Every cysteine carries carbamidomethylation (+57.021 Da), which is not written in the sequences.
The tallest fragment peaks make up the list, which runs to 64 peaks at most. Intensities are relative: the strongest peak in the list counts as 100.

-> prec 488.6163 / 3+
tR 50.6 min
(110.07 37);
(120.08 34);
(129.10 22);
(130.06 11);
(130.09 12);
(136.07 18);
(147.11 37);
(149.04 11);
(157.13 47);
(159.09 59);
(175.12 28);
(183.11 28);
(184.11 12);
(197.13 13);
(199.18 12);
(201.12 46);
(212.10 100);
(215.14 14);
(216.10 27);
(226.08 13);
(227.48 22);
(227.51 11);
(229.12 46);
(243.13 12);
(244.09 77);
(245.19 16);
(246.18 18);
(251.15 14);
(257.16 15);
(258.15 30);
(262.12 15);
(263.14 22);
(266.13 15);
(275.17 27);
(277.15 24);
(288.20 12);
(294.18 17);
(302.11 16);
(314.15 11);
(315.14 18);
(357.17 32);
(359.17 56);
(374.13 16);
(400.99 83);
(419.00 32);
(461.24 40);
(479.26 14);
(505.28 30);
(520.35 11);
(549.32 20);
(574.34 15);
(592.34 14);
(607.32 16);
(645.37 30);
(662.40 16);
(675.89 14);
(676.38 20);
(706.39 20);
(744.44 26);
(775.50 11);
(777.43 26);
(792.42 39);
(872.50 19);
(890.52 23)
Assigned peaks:
| m/z | ion |
|---|---|
| 147.11 | y1 +K |
| 275.17 | y2 +Q |
| 461.24 | y3 +W |
| 574.34 | y4 +I |
| 645.37 | y5 +A |
| 744.44 | y6 +V |
| 872.50 | y7 +Q |
| 505.28 | y8^2+ +H |
| 675.89 | y11^2+ +DIL |
| 229.12 | b2 +LD |
| 592.34 | b5 +ILH |
| 890.52 | b8 +QVA |
| 129.10 | y1-18 |
| 130.09 | y1-17 |
| 257.16 | y2-18 |
| 258.15 | y2-17 |
| 201.12 | a2 |
| 479.26 | internal-DILH |
| 110.07 | imm. H |
| 159.09 | imm. W |
| 676.38 | y11^2+ M+1 |
Proposed peptide: LDILHQVAIWQK 99%
Intensity explained: 35% | Bond coverage: 10 of 11 | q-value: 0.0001 | Source protein: Large ribosomal subunit protein uL4m (MRPL4, Q32PI6) | Position in protein: 93-104 | Protein's organism: Bos taurus

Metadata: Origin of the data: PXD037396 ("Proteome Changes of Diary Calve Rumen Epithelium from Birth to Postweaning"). The sample under study is from Bos taurus. Conditions of this sample: strain: Holstein; material: rumen epithelium. Proteins were digested with trypsin. How were the spectra acquired? On Q Exactive HF, using HCD.